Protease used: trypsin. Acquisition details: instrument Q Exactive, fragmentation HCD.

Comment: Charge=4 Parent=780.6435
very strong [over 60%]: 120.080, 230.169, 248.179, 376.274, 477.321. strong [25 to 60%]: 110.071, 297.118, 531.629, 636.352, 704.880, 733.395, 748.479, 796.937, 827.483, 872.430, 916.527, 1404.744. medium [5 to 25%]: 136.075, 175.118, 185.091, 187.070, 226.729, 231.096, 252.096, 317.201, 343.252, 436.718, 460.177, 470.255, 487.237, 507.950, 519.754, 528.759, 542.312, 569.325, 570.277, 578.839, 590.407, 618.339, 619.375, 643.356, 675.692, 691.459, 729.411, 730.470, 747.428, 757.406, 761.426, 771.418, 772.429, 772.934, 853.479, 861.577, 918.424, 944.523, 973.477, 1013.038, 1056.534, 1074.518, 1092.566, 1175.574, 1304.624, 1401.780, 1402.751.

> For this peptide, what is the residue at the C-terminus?
K, lysine.

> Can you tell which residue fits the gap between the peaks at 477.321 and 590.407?
Difference 113.086, in line with leucine or isoleucine (L/I) (residue mass 113.084).

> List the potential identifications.
[TMT6plex]-SPQTNDTTTEGTSSATESSFIGTITK[TMT6plex]
Match confidence: confident, 99%

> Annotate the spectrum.
immonium F 120.080, internal EG 187.070, cleaved tag 230.169, internal TE 231.096, b1 317.201, y1 376.274, y2 477.321, b3 542.312, y3 590.407, b4 643.356, y4 691.459, a5 729.411, y5-H2O 730.470, y12-H2O 2+ 733.395, y5 748.479, b5 757.406, b6 872.430, b7 973.477, b8-H2O 1056.534, b8 1074.518, b9 1175.574, b10 1304.624

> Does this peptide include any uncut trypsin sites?
No missed cleavages.

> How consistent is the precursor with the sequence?
The m/z should be 780.6463 in theory, so the error is -3.5 ppm.

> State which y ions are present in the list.
y1, y2, y3, y4 and y5.